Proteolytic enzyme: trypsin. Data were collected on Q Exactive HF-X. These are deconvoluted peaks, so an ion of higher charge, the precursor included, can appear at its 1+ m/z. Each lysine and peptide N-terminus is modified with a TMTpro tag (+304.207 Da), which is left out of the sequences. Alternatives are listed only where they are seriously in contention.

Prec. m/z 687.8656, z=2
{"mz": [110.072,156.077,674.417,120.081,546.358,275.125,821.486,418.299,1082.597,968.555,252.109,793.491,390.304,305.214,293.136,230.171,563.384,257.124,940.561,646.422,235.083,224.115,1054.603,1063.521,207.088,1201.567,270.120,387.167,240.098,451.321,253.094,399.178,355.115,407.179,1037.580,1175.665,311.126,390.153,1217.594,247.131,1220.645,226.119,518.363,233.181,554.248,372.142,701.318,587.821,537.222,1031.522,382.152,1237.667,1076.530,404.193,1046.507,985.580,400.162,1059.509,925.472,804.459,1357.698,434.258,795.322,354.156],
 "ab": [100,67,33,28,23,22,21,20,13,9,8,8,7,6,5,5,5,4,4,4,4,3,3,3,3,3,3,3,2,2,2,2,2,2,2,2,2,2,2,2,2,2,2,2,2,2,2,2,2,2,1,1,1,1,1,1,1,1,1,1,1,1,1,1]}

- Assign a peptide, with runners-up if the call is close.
  LQQFFNHH
Reliability: very strong

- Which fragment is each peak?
  y1 (156.08), y2 (293.14), y3 (407.18), y4 (554.25), y5 (701.32), b1 (418.30), b2 (546.36), b3 (674.42), b4 (821.49), b5 (968.56), b6 (1082.60), y2-H2O (275.13), y3-NH3 (390.15), y4-NH3 (537.22), b4-NH3 (804.46), a1 (390.30), a2 (518.36), a3 (646.42), a4 (793.49), a5 (940.56), a6 (1054.60), internal NH-CO (224.12), internal NH (252.11), internal QQ (257.12), internal FNH (399.18), internal QQF (404.19), H immonium (110.07), F immonium (120.08), cleaved tag (305.21)

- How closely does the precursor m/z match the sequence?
  The m/z should be 687.8655 in theory, so the error is +0.1 ppm.

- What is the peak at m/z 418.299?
  The signal at m/z 418.299 corresponds to b1, namely the first residue (L), charge 1+.

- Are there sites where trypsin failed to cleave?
  None were missed.